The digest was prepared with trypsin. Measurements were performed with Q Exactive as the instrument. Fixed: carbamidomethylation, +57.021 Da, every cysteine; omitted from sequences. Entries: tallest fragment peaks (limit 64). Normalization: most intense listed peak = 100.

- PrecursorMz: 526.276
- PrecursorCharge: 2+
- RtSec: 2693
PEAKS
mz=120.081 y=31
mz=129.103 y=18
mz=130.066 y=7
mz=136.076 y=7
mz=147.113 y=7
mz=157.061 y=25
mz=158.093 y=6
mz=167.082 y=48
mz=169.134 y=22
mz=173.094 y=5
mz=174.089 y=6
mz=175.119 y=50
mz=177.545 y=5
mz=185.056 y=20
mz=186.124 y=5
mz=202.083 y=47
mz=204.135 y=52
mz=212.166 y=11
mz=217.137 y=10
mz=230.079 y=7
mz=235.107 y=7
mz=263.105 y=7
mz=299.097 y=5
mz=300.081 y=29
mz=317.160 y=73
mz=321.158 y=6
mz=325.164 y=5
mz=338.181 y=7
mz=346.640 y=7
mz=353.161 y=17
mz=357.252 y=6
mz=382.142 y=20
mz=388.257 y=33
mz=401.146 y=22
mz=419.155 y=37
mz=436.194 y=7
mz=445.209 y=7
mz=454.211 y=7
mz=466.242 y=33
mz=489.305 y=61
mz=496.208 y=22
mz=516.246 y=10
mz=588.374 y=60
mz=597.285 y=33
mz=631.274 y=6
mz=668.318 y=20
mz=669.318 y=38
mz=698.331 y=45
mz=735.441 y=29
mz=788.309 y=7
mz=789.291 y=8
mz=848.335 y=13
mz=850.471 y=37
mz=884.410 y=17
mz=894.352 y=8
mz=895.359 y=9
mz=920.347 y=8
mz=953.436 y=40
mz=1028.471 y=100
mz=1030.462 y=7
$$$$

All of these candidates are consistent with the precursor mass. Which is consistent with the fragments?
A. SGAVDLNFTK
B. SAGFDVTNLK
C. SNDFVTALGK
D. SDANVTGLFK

Chosen: C (SNDFVTALGK). Number of matched b and y ions: 1 for A, 1 for B, 8 for C and 1 for D.

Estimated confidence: firm
Peak labels:
147.113 → y1+
204.135 → y2+
388.257 → y4+
489.305 → y5+
588.374 → y6+
735.441 → y7+
850.471 → y8+
202.083 → b2+
129.103 → y1-H2O+
186.124 → y2-H2O+
185.056 → b2-NH3+
299.097 → b3-H2O+
300.081 → b3-NH3+
174.089 → a2+
120.081 → Imm-F